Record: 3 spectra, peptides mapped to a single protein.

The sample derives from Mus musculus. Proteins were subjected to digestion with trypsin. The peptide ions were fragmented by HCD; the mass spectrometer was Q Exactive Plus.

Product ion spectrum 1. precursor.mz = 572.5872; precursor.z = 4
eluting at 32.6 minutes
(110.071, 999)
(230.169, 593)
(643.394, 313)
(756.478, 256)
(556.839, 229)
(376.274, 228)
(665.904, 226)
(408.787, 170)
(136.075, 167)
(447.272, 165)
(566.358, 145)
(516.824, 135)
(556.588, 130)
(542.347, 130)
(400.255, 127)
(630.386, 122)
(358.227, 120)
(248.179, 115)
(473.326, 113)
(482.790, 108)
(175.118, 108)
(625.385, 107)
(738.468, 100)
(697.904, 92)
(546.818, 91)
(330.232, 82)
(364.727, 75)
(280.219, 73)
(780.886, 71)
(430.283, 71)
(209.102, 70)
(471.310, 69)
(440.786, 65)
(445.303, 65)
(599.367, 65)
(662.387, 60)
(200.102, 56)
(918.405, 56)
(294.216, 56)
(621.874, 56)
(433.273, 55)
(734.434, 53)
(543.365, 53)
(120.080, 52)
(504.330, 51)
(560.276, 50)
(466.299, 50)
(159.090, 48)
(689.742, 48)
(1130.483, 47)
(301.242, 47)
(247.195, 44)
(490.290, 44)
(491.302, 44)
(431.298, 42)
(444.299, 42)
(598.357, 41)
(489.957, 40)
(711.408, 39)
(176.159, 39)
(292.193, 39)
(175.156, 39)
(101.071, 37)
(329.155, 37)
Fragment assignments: 376.274 y1, 440.786 y3^2+, 598.357 y6^2+, 662.387 y7^2+, 697.904 y8^2+, 358.227 b1, 471.310 b2, 542.347 b3, 643.394 b4, 756.478 b5, 447.272 b6^2+, 482.790 b7^2+, 546.818 b8^2+, 408.787 y3-CH4SO^2+, 566.358 y6-CH4SO^2+, 630.386 y7-CH4SO^2+, 665.904 y8-CH4SO^2+, 625.385 b4-H2O, 738.468 b5-H2O, 330.232 a1, 556.588 precursor-CH4SO^4+, 200.102 internal-AQ, 209.102 internal-HA, 101.071 immonium Q, 110.071 immonium H, 230.169 whole tag, 556.839 precursor-CH4SO^4+ M+1
Possible identities:
1. [TMT6plex]-QIATLHAQVTDM[Oxidation]K[TMT6plex]K[TMT6plex], 99%

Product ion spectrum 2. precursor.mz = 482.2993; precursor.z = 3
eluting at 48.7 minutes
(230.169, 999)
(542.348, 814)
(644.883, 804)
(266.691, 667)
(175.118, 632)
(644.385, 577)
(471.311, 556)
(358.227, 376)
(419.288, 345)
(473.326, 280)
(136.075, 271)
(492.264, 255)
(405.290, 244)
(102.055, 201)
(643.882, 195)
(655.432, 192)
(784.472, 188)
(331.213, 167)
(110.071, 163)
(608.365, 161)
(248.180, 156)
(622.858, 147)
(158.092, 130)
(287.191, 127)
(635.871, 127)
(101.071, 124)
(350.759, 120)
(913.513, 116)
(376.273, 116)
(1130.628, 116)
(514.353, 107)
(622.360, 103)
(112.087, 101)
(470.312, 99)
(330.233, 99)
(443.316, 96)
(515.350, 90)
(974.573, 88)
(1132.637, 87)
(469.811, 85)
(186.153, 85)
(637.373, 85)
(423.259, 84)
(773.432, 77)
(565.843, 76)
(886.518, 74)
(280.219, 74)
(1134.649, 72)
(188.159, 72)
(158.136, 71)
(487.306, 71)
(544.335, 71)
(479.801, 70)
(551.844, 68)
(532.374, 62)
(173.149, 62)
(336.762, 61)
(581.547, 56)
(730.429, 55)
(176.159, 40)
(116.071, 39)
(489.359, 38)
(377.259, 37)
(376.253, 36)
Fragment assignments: 175.118 y1, 532.374 y2, 266.691 y2^2+, 331.213 y3^2+, 974.573 y6, 544.335 y7^2+, 287.191 b1, 358.227 b2, 471.311 b3, 542.348 b4, 655.432 b5, 784.472 b6, 913.513 b7, 158.092 y1-NH3, 515.350 y2-NH3, 644.385 y3-NH3, 773.432 y4-NH3, 886.518 y5-NH3, 330.233 a2, 443.316 a3, 514.353 a4, 487.306 internal-EK[TMT6plex], 102.055 immonium E, 112.087 immonium R-NH3, 230.169 whole tag
Possible identities:
1. [TMT6plex]-GALALEEK[TMT6plex]R, 99%

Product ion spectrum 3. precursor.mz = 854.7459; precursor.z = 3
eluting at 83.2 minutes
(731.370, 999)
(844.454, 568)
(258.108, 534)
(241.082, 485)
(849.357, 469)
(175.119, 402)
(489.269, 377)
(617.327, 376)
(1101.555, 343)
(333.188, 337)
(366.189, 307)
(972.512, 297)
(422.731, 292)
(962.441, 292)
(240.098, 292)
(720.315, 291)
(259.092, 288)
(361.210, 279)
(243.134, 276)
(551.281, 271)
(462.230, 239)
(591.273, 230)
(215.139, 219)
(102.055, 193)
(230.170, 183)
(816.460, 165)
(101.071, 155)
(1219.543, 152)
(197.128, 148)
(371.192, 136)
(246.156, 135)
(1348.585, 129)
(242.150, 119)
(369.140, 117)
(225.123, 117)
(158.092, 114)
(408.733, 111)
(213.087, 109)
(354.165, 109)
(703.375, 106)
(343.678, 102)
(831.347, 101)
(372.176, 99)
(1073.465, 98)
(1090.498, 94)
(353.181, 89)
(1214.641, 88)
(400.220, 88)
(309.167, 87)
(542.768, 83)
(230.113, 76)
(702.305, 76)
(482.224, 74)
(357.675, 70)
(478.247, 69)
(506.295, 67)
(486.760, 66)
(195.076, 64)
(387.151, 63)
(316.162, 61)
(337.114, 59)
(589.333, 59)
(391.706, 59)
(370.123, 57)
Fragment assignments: 175.119 y1, 246.156 y2, 333.188 y3, 462.230 y4, 591.273 y5, 720.315 y6, 849.357 y7, 962.441 y8, 1090.498 y9, 1219.543 y10, 1348.585 y11, 361.210 b1, 489.269 b2, 617.327 b3, 731.370 b4, 844.454 b5, 972.512 b6, 1101.555 b7, 1214.641 b8, 158.092 y1-NH3, 316.162 y3-NH3, 702.305 y6-H2O, 831.347 y7-H2O, 1073.465 y9-NH3, 589.333 a3, 703.375 a4, 816.460 a5, 215.139 internal-EL-CO, 225.123 internal-EL-H2O, 230.113 internal-QE-CO, 240.098 internal-QE-H2O, 241.082 internal-EE-H2O, 242.150 internal-IQ, 243.134 internal-EL, 258.108 internal-QE, 259.092 internal-EE, 353.181 internal-IQE-H2O, 354.165 internal-ELE-H2O, 369.140 internal-EEQ-H2O, 371.192 internal-IQE, 372.176 internal-ELE, 387.151 internal-EEQ, 101.071 immonium Q, 102.055 immonium E, 230.170 whole tag
Possible identities:
1. [TMT6plex]-MQQNIQELEEQLEEEESAR, 99%

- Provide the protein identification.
  Myosin-9 (Myh9, Q8VDD5).